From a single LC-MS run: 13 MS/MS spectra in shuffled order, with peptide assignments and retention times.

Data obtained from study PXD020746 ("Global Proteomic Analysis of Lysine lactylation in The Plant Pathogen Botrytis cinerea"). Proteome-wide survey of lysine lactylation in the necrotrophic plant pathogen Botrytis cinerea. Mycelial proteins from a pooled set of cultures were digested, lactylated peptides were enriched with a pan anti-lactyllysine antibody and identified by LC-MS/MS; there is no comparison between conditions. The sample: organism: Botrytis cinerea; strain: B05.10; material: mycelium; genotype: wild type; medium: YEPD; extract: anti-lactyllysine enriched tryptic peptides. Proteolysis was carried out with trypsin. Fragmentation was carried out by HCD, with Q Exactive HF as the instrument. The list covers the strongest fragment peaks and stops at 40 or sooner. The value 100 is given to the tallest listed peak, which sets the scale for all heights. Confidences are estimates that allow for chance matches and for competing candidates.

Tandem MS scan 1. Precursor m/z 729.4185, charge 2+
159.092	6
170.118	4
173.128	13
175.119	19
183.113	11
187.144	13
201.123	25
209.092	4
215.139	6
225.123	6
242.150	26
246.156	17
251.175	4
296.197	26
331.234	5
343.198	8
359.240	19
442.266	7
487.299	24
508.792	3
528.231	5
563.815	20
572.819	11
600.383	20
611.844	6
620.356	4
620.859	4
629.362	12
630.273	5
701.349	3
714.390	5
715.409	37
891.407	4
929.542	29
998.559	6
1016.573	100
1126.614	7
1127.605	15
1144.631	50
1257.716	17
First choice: VTIQSK(hib)DIQLAR, probability 90%
Explained peaks: [(173.128, "a(2)+"), (175.119, "y(1)+"), (183.113, "b(2)-H2O+"), (187.144, "int. TI-CO"), (201.123, "b(2)+"), (215.139, "int. TI"), (242.150, "int. IQ"), (246.156, "y(2)+"), (296.197, "b(3)-H2O+"), (343.198, "int. TIQ"), (359.240, "y(3)+"), (442.266, "b(4)+"), (487.299, "y(4)+"), (508.792, "y(8)++"), (563.815, "y(9)-H2O++"), (572.819, "y(9)++"), (600.383, "y(5)+"), (620.356, "y(10)-H2O++"), (620.859, "y(10)-H2O++ iso1"), (629.362, "y(10)++"), (715.409, "y(6)+"), (929.542, "y(7)+"), (998.559, "y(8)-H2O+"), (1016.573, "y(8)+"), (1126.614, "y(9)-H2O+"), (1127.605, "y(9)-NH3+"), (1144.631, "y(9)+"), (1257.716, "y(10)+")]
RT (min): 40.9

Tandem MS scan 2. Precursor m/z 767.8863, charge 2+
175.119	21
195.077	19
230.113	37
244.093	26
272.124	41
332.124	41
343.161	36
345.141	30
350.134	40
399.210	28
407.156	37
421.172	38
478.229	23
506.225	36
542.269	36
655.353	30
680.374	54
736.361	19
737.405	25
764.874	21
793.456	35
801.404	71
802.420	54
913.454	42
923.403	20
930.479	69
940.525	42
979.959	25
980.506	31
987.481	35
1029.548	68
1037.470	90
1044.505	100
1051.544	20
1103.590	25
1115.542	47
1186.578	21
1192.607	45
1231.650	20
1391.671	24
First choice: VDGAYVQFLSNHGK, probability 99%
Explained peaks: [(244.093, "int. DGA"), (272.124, "b(3)+"), (343.161, "b(4)+"), (407.156, "int. DGAY"), (478.229, "a(5)+"), (506.225, "b(5)+"), (542.269, "y(5)+"), (655.353, "y(6)+"), (802.420, "y(7)+"), (913.454, "y(8)-NH3+"), (930.479, "y(8)+"), (1029.548, "y(9)+"), (1192.607, "y(10)+")]
RT (min): 46.5

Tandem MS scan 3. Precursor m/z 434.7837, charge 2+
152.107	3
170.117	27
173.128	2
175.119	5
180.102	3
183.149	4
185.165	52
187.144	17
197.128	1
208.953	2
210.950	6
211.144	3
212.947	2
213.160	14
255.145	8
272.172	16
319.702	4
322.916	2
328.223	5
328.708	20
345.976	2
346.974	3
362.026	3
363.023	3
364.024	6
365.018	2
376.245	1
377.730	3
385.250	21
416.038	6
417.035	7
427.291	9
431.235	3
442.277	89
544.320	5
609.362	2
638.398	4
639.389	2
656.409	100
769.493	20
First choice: LVK(hib)GLPR, probability 90%
Explained peaks: [(175.119, "y(1)+"), (183.149, "int. LP-CO"), (185.165, "a(2)+"), (211.144, "int. LP"), (213.160, "b(2)+"), (255.145, "y(2)-NH3+"), (272.172, "y(2)+"), (328.708, "y(5)++"), (427.291, "b(3)+"), (442.277, "y(4)+"), (656.409, "y(5)+")]
RT (min): 31.9

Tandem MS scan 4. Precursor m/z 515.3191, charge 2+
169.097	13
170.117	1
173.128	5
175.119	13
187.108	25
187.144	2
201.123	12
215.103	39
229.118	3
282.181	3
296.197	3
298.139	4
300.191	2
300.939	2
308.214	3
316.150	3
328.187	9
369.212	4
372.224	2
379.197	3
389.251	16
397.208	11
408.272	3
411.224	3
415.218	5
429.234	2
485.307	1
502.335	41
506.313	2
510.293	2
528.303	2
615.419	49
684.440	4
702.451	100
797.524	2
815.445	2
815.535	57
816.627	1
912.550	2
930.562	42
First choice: VDLSLLK(hib)R, probability 85%; or VDLSILK(hib)R, probability 5%
Explained peaks, assuming the first: [(173.128, "int. LS-CO"), (175.119, "y(1)+"), (187.108, "a(2)+"), (201.123, "int. LS"), (215.103, "b(2)+"), (229.118, "int. DL"), (298.139, "int. DLS-H2O"), (300.191, "a(3)+"), (308.214, "y(4)++"), (316.150, "int. DLS"), (328.187, "b(3)+"), (372.224, "y(2)-NH3+"), (389.251, "y(2)+"), (397.208, "b(4)-H2O+"), (408.272, "y(6)++"), (415.218, "b(4)+"), (429.234, "int. DLSL"), (485.307, "y(3)-NH3+"), (502.335, "y(3)+"), (506.313, "prec-H2O++"), (510.293, "b(5)-H2O+"), (528.303, "b(5)+"), (615.419, "y(4)+"), (684.440, "y(5)-H2O+"), (702.451, "y(5)+"), (797.524, "y(6)-H2O+"), (815.535, "y(6)+"), (912.550, "y(7)-H2O+"), (930.562, "y(7)+")]
RT (min): 49.5

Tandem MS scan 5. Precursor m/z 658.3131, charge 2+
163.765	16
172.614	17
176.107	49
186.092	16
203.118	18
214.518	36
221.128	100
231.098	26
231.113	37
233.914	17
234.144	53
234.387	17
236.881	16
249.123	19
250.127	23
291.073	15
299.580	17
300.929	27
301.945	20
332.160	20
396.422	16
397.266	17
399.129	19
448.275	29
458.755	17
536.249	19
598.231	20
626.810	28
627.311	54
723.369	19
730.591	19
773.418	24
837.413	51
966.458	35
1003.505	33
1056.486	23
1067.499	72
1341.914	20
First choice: FTTENM(ox)QK(hib)SK, probability 90%
Explained peaks: [(221.128, "a(2)+"), (231.098, "int. TE"), (231.113, "b(2)-H2O+"), (234.144, "y(2)+"), (249.123, "b(2)+"), (332.160, "b(3)-H2O+"), (448.275, "y(3)+"), (723.369, "y(5)+"), (773.418, "y(6)-CH4SO+"), (837.413, "y(6)+"), (966.458, "y(7)+"), (1003.505, "y(8)-CH4SO+"), (1067.499, "y(8)+")]
RT (min): 16.0

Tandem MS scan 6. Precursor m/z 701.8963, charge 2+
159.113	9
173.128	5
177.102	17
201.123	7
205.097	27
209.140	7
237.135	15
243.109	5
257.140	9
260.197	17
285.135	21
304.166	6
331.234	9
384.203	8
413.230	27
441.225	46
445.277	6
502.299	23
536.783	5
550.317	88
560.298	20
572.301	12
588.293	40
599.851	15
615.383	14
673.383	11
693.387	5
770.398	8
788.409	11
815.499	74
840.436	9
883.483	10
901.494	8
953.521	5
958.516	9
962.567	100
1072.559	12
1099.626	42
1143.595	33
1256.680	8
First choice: GFVHFLSIGNAIK, probability 99%
Explained peaks: [(173.128, "int. LS-CO"), (177.102, "a(2)+"), (201.123, "int. LS"), (205.097, "b(2)+"), (209.140, "int. VH-CO"), (237.135, "int. VH"), (243.109, "int. GNA"), (257.140, "int. HF-CO"), (260.197, "y(2)+"), (285.135, "int. HF"), (304.166, "b(3)+"), (331.234, "y(3)+"), (384.203, "int. FVH"), (413.230, "a(4)+"), (441.225, "b(4)+"), (445.277, "y(4)+"), (502.299, "y(5)+"), (536.783, "b(10)++"), (550.317, "y(10)++"), (560.298, "a(5)+"), (572.301, "b(11)++"), (588.293, "b(5)+"), (599.851, "y(11)++"), (615.383, "y(6)+"), (673.383, "y(12)++"), (693.387, "prec-NH3++"), (770.398, "b(7)-H2O+"), (788.409, "b(7)+"), (815.499, "y(8)+"), (883.483, "b(8)-H2O+"), (901.494, "b(8)+"), (958.516, "b(9)+"), (962.567, "y(9)+"), (1072.559, "b(10)+"), (1099.626, "y(10)+"), (1143.595, "b(11)+"), (1256.680, "b(12)+")]
RT (min): 54.4

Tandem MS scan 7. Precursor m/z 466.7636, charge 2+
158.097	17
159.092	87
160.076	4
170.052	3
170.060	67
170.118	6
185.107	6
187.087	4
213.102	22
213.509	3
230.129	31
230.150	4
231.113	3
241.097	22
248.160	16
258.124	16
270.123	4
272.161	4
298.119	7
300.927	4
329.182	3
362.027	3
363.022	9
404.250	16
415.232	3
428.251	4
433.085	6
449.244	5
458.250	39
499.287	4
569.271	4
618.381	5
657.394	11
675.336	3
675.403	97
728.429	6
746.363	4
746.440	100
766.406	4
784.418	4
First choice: WAGK(hib)GVTK, probability 90%
Explained peaks: [(159.092, "W immonium"), (230.129, "a(2)+"), (230.150, "y(2)-H2O+"), (248.160, "y(2)+"), (258.124, "b(2)+"), (272.161, "int. GK(hib)"), (329.182, "int. GK(hib)G"), (404.250, "y(4)+"), (428.251, "int. GK(hib)GV"), (458.250, "prec-NH3++"), (569.271, "b(5)-NH3+"), (618.381, "y(5)+"), (657.394, "y(6)-H2O+"), (675.403, "y(6)+"), (728.429, "y(7)-H2O+"), (746.440, "y(7)+")]
RT (min): 23.6

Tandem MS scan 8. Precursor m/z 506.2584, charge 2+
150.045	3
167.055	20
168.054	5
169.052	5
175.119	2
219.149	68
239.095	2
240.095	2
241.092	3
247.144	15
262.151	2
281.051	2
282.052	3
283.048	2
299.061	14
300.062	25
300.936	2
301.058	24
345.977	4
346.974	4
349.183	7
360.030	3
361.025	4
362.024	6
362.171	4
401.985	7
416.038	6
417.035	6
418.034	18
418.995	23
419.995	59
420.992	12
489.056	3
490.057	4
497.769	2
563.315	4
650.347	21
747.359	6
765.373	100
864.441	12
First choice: FVDSK(hib)SSR, probability 90%
Explained peaks: [(175.119, "y(1)+"), (219.149, "a(2)+"), (247.144, "b(2)+"), (262.151, "y(2)+"), (349.183, "y(3)+"), (362.171, "b(3)+"), (563.315, "y(4)+"), (650.347, "y(5)+"), (747.359, "y(6)-H2O+"), (765.373, "y(6)+"), (864.441, "y(7)+")]
RT (min): 19.0

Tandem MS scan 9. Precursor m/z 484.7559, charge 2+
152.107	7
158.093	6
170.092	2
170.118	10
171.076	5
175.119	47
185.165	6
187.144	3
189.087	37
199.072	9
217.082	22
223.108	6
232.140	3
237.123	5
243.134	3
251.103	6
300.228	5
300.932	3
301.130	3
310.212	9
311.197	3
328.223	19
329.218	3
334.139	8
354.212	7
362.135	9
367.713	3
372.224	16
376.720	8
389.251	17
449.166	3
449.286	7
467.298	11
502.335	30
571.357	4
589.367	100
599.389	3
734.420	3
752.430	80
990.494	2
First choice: DTYSIK(hib)R, probability 90%
Explained peaks: [(158.093, "y(1)-NH3+"), (175.119, "y(1)+"), (189.087, "a(2)+"), (199.072, "b(2)-H2O+"), (217.082, "b(2)+"), (223.108, "int. YS-CO"), (251.103, "int. YS"), (300.228, "int. IK(hib)-CO"), (328.223, "int. IK(hib)"), (362.135, "b(3)-H2O+"), (367.713, "y(5)-H2O++"), (372.224, "y(2)-NH3+"), (376.720, "y(5)++"), (389.251, "y(2)+"), (449.166, "b(4)-H2O+"), (502.335, "y(3)+"), (571.357, "y(4)-H2O+"), (589.367, "y(4)+"), (734.420, "y(5)-H2O+"), (752.430, "y(5)+")]
RT (min): 28.6

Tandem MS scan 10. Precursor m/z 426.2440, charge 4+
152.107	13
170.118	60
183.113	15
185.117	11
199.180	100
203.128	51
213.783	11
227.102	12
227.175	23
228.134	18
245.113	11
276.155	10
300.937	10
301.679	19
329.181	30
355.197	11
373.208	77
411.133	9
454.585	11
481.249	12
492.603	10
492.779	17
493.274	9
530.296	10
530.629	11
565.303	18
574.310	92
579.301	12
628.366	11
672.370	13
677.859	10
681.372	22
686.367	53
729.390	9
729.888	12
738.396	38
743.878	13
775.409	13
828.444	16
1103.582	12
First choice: LLNK(hib)YRPETKPEK, probability 90%
Explained peaks: [(199.180, "a(2)+"), (227.102, "int. PE"), (227.175, "b(2)+"), (228.134, "int. LN"), (276.155, "y(2)+"), (301.679, "y(5)++"), (329.181, "int. NK(hib)"), (355.197, "y(3)-H2O+"), (373.208, "y(3)+"), (454.585, "y(10)+++"), (492.603, "y(11)+++"), (492.779, "y(8)++"), (530.296, "y(12)+++"), (530.629, "y(12)+++ iso1"), (565.303, "y(9)-H2O++"), (574.310, "y(9)++"), (672.370, "y(10)-H2O++"), (681.372, "y(10)++"), (729.390, "y(11)-H2O++"), (729.888, "y(11)-NH3++"), (738.396, "y(11)++"), (828.444, "y(7)+")]
RT (min): 20.1

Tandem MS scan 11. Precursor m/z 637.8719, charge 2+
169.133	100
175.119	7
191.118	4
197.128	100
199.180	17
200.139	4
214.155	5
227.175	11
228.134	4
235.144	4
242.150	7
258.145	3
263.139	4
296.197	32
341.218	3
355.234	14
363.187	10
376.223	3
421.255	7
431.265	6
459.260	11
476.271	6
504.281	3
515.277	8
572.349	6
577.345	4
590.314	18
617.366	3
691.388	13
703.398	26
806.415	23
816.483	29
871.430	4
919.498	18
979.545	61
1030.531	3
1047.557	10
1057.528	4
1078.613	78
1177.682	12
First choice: PVVYLINLSEK, probability 99%
Explained peaks: [(169.133, "a(2)+"), (197.128, "b(2)+"), (199.180, "int. LI-CO"), (200.139, "int. IN-CO"), (227.175, "int. LI"), (228.134, "int. IN"), (235.144, "int. VY-CO"), (258.145, "y(2)-H2O+"), (263.139, "int. VY"), (296.197, "b(3)+"), (341.218, "int. LIN"), (363.187, "y(3)+"), (376.223, "int. VYL"), (431.265, "a(4)+"), (459.260, "b(4)+"), (476.271, "y(4)+"), (504.281, "int. YLIN"), (572.349, "b(5)+"), (590.314, "y(5)+"), (703.398, "y(6)+"), (816.483, "y(7)+"), (979.545, "y(8)+"), (1078.613, "y(9)+"), (1177.682, "y(10)+")]
RT (min): 50.7

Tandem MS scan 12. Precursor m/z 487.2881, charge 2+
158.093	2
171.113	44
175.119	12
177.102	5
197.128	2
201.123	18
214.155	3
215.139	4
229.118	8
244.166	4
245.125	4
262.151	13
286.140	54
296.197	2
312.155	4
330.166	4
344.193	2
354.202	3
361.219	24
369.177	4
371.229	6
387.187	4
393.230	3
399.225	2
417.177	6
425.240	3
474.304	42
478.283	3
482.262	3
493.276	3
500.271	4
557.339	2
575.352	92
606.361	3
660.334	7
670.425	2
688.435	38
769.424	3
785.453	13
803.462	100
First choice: GLDLTLVSR, probability 99%
Explained peaks: [(158.093, "y(1)-NH3+"), (171.113, "b(2)+"), (175.119, "y(1)+"), (197.128, "int. LT-H2O"), (201.123, "int. LD-CO"), (215.139, "int. LT"), (229.118, "int. LD"), (245.125, "y(2)-NH3+"), (262.151, "y(2)+"), (286.140, "b(3)+"), (312.155, "int. DLT-H2O"), (330.166, "int. DLT"), (344.193, "y(3)-NH3+"), (361.219, "y(3)+"), (371.229, "a(4)+"), (393.230, "y(7)-H2O++"), (399.225, "b(4)+"), (474.304, "y(4)+"), (478.283, "prec-H2O++"), (482.262, "b(5)-H2O+"), (500.271, "b(5)+"), (557.339, "y(5)-H2O+"), (575.352, "y(5)+"), (670.425, "y(6)-H2O+"), (688.435, "y(6)+"), (785.453, "y(7)-H2O+"), (803.462, "y(7)+")]
RT (min): 45.6

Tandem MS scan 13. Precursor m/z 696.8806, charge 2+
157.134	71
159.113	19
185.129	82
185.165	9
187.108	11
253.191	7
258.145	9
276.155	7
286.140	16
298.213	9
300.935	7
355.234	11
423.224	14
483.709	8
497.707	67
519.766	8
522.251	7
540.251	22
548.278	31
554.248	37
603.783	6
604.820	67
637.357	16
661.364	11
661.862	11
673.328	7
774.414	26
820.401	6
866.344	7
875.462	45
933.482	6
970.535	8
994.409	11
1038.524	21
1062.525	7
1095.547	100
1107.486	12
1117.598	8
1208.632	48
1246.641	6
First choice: ALLGYTHK(hib)FEK, probability 90%
Explained peaks: [(157.134, "a(2)+"), (185.129, "b(2)+"), (258.145, "y(2)-H2O+"), (276.155, "y(2)+"), (298.213, "b(3)+"), (355.234, "b(4)+"), (423.224, "y(3)+"), (519.766, "y(7)++"), (548.278, "y(8)++"), (604.820, "y(9)++"), (637.357, "y(4)+"), (661.364, "y(10)++"), (661.862, "y(10)++ iso1"), (774.414, "y(5)+"), (875.462, "y(6)+"), (970.535, "b(8)+"), (1038.524, "y(7)+"), (1095.547, "y(8)+"), (1117.598, "b(9)+"), (1208.632, "y(9)+"), (1246.641, "b(10)+")]
RT (min): 35.6